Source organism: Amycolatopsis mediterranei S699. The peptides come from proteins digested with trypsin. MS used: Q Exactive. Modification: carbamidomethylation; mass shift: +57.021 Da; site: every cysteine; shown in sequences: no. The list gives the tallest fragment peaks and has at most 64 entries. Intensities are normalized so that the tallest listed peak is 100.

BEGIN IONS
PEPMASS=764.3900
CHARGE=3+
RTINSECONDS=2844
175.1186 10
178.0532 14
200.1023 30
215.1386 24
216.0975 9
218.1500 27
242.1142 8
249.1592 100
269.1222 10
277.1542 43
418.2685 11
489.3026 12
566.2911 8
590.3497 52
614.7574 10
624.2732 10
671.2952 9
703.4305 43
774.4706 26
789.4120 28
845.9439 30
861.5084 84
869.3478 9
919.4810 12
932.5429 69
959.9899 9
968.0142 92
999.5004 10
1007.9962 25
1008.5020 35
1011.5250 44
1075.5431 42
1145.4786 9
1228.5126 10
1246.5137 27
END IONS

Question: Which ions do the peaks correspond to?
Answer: int LT at 215.1386 | int NT at 216.0975 | y2 at 218.1500 | a2 at 249.1592 | b2 at 277.1542 | y4 at 418.2685 | y5 at 489.3026 | y6 at 590.3497 | b12-H2O^2 at 614.7574 | b13-H2O^2 at 671.2952 | y7 at 703.4305 | y8 at 774.4706 | y9 at 861.5084 | y10 at 932.5429 | y21-NH3^2 at 999.5004 | y21^2 at 1007.9962 | y21^2 13C at 1008.5020 | b11 at 1145.4786 | b12-H2O at 1228.5126 | b12 at 1246.5137

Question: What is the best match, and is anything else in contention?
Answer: YLTENTHGGGDTLASAITASLAK
How sure: 0.99
Other possibilities: none in contention

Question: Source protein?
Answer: Phosphomethylpyrimidine kinase (RAM_44000, A0A9R0P6R9), residues 203 to 225.